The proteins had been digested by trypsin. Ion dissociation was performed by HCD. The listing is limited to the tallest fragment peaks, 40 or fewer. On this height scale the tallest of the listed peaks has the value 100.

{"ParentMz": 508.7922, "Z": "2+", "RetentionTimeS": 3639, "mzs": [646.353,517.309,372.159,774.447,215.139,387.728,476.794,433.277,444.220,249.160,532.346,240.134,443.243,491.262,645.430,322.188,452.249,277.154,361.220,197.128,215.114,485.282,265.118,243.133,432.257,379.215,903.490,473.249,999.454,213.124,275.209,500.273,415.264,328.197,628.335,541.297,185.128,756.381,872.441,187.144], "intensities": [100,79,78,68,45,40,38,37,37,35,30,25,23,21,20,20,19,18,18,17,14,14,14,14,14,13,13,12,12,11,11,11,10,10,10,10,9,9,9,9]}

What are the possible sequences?
LEKEGVSVR
ID confidence: very high, 99%
Also possible: none

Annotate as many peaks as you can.
- 215.14: a2
- 243.13: b2
- 361.22: y3
- 379.22: y7-NH3²⁺
- 387.73: y7²⁺
- 443.24: y8-H2O²⁺
- 452.25: y8²⁺
- 500.27: b4
- 517.31: y5
- 628.34: y6-H2O
- 646.35: y6
- 774.45: y7
- 903.49: y8

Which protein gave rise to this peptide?
Transketolase, C-terminal subunit (CT0804, Q8KE86), residues 225 to 233.

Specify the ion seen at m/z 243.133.
The signal at m/z 243.133 is annotated b2: the first 2 residues (LE), charge 1+.